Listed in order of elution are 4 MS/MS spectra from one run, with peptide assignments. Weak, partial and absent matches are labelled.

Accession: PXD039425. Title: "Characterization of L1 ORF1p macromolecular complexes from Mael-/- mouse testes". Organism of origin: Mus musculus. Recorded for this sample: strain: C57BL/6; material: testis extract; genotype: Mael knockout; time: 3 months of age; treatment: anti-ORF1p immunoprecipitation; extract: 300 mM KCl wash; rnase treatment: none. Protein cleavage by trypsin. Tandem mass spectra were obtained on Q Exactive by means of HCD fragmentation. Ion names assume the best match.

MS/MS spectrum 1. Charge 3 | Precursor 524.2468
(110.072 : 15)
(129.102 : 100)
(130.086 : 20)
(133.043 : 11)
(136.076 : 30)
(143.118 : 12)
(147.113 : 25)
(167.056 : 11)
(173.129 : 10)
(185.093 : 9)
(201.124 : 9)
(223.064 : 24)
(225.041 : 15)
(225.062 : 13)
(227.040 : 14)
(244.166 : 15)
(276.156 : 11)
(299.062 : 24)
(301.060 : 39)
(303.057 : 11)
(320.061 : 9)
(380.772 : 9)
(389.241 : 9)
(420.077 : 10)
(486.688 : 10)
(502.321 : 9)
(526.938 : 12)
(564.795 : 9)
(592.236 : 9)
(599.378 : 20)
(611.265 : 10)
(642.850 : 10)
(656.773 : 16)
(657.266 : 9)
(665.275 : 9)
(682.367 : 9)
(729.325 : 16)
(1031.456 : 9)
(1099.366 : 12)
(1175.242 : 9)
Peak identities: 129.102 is y1-H2O+, 130.086 is y1-NH3+, 133.043 is imm C(cam), 147.113 is y1+, 276.156 is y2+, 389.241 is y3+, 486.688 is b7++, 502.321 is y4+, 599.378 is y5+, 656.773 is y10-NH3++, 665.275 is y10++, 729.325 is y11++
Best match: LKEC[+57.0215]C[+57.0215]DKPLLEK + a calcium ion in place of two protons (+37.947 Da) (site open) (0.90)

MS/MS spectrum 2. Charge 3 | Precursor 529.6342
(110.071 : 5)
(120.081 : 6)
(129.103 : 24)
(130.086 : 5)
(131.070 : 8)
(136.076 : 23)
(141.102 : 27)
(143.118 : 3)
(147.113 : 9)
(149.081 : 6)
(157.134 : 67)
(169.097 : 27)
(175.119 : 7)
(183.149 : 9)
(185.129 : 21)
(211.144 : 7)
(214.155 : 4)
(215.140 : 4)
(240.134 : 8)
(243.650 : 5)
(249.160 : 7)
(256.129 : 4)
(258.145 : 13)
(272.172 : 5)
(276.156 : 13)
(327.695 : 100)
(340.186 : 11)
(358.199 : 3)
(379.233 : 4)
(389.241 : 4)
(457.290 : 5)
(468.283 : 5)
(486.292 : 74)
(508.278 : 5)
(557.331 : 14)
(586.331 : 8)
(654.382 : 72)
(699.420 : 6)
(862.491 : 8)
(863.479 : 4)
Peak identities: 136.076 is imm Y, 169.097 is b3-H2O++, 175.119 is y1+, 240.134 is b2-H2O+, 258.145 is b2+, 272.172 is y2+, 457.290 is y3+, 586.331 is y4+, 699.420 is y5+, 862.491 is y6+
Best match: KEPGTLVYIEK[+57.0215]PR (0.75)

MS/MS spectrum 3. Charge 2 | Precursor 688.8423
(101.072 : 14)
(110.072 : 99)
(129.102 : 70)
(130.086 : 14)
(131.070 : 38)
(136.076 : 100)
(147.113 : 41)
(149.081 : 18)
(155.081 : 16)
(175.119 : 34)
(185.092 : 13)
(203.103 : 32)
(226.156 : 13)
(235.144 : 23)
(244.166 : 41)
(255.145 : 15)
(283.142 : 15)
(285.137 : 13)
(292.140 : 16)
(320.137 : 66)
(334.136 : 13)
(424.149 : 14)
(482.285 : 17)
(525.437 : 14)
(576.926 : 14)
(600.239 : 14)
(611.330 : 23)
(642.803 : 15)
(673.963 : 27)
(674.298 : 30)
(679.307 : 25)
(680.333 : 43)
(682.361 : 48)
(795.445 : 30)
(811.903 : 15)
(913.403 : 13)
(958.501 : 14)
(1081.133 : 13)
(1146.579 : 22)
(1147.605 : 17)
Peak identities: 110.072 is imm H, 136.076 is imm Y, 175.119 is y1+, 203.103 is a2+, 482.285 is y3+, 611.330 is y4+, 680.333 is parent-NH3++, 682.361 is y5+, 795.445 is y6+, 958.501 is y7+, 1146.579 is y9+
Best match: TESTYLAEIH[+57.0215]R (0.70)

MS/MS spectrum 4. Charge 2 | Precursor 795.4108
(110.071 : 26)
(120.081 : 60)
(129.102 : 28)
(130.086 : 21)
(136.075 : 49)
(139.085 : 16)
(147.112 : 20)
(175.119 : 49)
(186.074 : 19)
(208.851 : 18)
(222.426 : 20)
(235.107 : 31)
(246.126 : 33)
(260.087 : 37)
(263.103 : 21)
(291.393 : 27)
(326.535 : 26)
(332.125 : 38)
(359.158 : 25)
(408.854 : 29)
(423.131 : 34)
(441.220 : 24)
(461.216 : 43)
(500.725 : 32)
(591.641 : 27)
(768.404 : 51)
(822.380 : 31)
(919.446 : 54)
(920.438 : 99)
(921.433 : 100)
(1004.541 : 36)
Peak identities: 110.071 is imm H, 120.081 is imm F, 175.119 is y1+, 260.087 is b2+, 359.158 is b3+, 768.404 is y6+, 919.446 is b8+, 1004.541 is y8+
Best match: [+57.0215]-SDVQVHVPTFTFR (0.50) or SD[+57.0215]VQVHVPTFTFR (0.15)